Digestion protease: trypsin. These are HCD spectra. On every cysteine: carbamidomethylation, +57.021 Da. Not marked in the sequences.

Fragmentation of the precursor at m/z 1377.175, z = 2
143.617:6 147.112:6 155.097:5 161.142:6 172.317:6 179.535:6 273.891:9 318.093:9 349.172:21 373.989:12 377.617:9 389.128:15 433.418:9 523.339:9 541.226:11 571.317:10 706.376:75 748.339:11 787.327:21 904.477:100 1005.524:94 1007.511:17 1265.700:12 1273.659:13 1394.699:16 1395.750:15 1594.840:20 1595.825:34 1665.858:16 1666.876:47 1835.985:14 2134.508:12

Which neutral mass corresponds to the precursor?
The m/z less the proton mass (1.00728), all multiplied by 2, is 2752.335 Da.

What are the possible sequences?
SDDAVGGNAMAVASLEFITPTPFISDK
Conf.: confident, 99%

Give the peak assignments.
y1 = 147.112; b3 = 318.093; y3 = 349.172; b4 = 389.128; y6 = 706.376; b9 = 787.327; y8 = 904.477; y9 = 1005.524; y11 = 1265.700; y12 = 1394.699; y14 = 1594.840; y15 = 1665.858; y17 = 1835.985

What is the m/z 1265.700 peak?
The peak at m/z 1265.700 comes from y11, that is, the last 11 residues (FITPTPFISDK), charge 1+.